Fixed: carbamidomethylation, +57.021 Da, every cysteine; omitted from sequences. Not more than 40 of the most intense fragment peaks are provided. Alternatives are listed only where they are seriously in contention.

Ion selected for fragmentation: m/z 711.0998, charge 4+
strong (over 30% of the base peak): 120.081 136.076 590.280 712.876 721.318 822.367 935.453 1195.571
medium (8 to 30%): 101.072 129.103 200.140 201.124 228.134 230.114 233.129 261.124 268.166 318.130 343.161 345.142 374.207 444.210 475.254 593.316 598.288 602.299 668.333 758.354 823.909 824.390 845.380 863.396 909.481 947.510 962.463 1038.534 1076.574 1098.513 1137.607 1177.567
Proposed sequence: AKCELSSSVQTDINLPYLTMDSSGPK (0.90)
Modified residues: only the fixed ones | Explained intensity: 75% | Species: Homo sapiens | Precursor neutral mass: 2840.370 Da | Order taken from the database: A1-K2, C3-L5, Q10-L15, S22-K26
Identified fragments: 822.367 -> y8+; 1195.571 -> y11+; 136.076 -> Imm-Y; 721.318 -> y7+; 590.280 -> y6+; 935.453 -> y9+; 233.129 -> PY-CO internal; 261.124 -> PY internal; 129.103 -> y1-H2O+; 598.288 -> y11++; 475.254 -> y5+; 228.134 -> VQ internal; 1098.513 -> y10+; 863.396 -> b8+; 845.380 -> b8-H2O+; 200.140 -> b2+; 962.463 -> b9+; 345.142 -> QTD internal; 101.072 -> Imm-Q; 343.161 -> DIN internal; 758.354 -> b7-H2O+; 602.299 -> b5+; 1177.567 -> y11-H2O+; 201.124 -> LS internal; 444.210 -> VQTD internal; 823.909 -> b15++; 230.114 -> QT internal; 374.207 -> LPY internal

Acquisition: This one is from Homo sapiens. Sample details: extract: whole proteome; method: triplex SILAC (light/medium/heavy), basic reversed-phase fractionation, Q Exactive; silac mix: light DMSO, medium lenalidomide 1 uM, heavy lenalidomide 10 uM; fraction: 12. enzyme=trypsin. Note that fragmentation was by HCD.